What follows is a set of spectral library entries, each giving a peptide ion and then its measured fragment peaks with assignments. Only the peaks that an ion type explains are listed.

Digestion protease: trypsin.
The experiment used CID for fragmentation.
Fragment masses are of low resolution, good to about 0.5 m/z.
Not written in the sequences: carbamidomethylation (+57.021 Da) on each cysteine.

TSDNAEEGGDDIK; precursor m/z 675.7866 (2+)
260.1(16%) [y2]
400.9(16%) [b4-NH3]
472.0(28%) [b5-NH3 or y4-H2O]
489.0(25%) [b5]
547.2(17%) [y5]
581.7(35%) [y11++]
601.0(25%) [b6-NH3]
604.0(100%) [y6]
605.1(33%) [y6 13C]
617.9(25%) [b6]
625.0(10%) [y12++]
730.0(23%) [b7-NH3]
733.1(72%) [y7]
734.1(35%) [y7 13C]
747.0(12%) [b7]
862.1(82%) [y8]
863.1(37%) [y8 13C]
933.0(25%) [y9]
934.1(11%) [y9 13C]
1091.0(13%) [b11]
1092.1(10%) [b11 13C]
1162.1(25%) [y11]
Match confidence: secure, 99%

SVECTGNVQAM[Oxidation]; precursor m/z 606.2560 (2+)
237.0(29%) [y2]
316.0(11%) [b3]
365.0(50%) [y3]
464.0(50%) [y4]
464.9(12%) [y4 13C]
476.0(27%) [b4]
477.0(10%) [b4 13C]
577.0(31%) [b5]
597.3(100%) [p-H2O++]
634.0(10%) [b6]
635.0(34%) [y6]
636.0(16%) [y6 13C]
731.0(12%) [b7-NH3]
736.0(28%) [y7]
748.0(31%) [b7]
749.1(13%) [b7 13C]
830.0(21%) [b8-NH3]
847.1(38%) [b8]
848.1(18%) [b8 13C]
896.1(21%) [y8]
897.1(13%) [y8 13C]
975.0(28%) [b9]
976.1(11%) [b9 13C]
1046.1(13%) [b10]
1047.0(10%) [b10 13C]
Match confidence: secure, 99%